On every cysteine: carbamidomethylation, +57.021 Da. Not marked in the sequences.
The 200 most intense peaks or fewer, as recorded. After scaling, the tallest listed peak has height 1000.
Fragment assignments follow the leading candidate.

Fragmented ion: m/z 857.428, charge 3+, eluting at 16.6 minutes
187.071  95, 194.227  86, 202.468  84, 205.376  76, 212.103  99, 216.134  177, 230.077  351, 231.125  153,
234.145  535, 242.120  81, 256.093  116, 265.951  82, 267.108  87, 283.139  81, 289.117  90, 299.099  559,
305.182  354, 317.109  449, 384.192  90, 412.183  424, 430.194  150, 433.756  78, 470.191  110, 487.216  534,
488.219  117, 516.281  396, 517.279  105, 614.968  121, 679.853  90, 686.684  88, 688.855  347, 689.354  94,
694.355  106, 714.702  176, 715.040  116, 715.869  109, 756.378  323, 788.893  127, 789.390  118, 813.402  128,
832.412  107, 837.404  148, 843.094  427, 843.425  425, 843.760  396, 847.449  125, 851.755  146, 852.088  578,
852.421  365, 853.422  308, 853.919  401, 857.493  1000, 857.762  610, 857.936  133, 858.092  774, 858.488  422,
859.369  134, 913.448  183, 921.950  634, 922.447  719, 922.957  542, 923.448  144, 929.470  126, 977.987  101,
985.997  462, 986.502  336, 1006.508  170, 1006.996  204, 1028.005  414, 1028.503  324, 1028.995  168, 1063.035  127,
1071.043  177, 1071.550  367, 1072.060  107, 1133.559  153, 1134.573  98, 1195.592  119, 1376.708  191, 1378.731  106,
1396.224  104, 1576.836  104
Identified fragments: 212.103 internal NP; 216.134 y2-H2O; 230.077 b2; 234.145 y2; 267.108 internal HE; 283.139 internal PNA; 289.117 a3; 299.099 b3-H2O; 305.182 y3; 317.109 b3; 412.183 b4-H2O; 430.194 b4; 487.216 b5; 488.219 b5 13C; 516.281 y5; 679.853 y13-H2O(2+); 688.855 y13(2+); 689.354 y13(2+) 13C; 715.869 y14-NH3(2+); 788.893 y15(2+); 789.390 y15(2+) 13C; 832.412 y8; 847.449 b8-H2O; 851.755 precursor-NH3(3+); 921.950 y17(2+); 922.447 y17(2+) 13C; 929.470 y9; 985.997 y18(2+); 986.502 y18(2+) 13C; 1028.005 b19(2+); 1028.503 b19(2+) 13C; 1071.043 y20(2+); 1071.550 y20(2+) 13C; 1072.060 y20(2+) 13C2; 1133.559 b21(2+); 1376.708 y13
Likeliest peptide: (+43.01)-GESLGIKHEEAPGHRPTTNPNASK - 99%
Theoretical neutral mass: 2569.2633 Da | Bonds covered: 13 of 23 | From protein: Cysteine and glycine-rich protein 1 (CSRP1, P21291) | Protein positions: 85-108 | Observed mass: 2569.262 Da | Order taken from the database: G1-E2, H8-E9, E10-A11, P12-R15, T17-N19, P20-N21, S23-K24

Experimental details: Derived from Homo sapiens. Experimental condition: material: lung tissue; clinical group: adjacent non-tumor lung; method: label-free LC-MS/MS, Q Exactive, basic reversed-phase fractionation; fraction: bRPLC fraction 06. Protein digestion was performed with trypsin. Precursor fragmentation: HCD.